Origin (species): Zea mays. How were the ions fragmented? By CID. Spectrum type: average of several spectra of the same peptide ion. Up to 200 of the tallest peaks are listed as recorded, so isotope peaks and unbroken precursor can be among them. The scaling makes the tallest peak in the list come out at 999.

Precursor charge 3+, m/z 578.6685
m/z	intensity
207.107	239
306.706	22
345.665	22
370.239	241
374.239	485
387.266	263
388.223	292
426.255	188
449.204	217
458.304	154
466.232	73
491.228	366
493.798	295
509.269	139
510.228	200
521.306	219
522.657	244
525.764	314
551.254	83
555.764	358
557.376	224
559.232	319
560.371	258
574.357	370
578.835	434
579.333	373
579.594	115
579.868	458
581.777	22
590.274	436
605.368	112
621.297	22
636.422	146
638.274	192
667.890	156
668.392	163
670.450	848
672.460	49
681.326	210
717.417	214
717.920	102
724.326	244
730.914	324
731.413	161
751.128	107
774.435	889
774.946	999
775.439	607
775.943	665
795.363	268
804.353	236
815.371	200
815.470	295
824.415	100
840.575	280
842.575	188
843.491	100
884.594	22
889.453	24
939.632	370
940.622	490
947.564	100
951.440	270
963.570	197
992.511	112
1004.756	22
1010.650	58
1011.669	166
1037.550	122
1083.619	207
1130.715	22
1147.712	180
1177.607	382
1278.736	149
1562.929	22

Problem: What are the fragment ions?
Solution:
387.266  y3
458.304  y4
557.376  y5
670.450  y6
840.575  y8
939.632  y9
1010.650  y10
1147.712  y11
574.357  y11++
774.435  y15++
724.326  b7
795.363  b8
951.440  b10
1177.607  b12
370.239  y3-NH3
1130.715  y11-NH3
815.470  y16-NH3++
774.946  y15++ iso1
775.439  y15++ iso2
775.943  y15++ iso3

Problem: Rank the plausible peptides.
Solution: SVDVADHAVGLLVAVLR
Confidence: 99%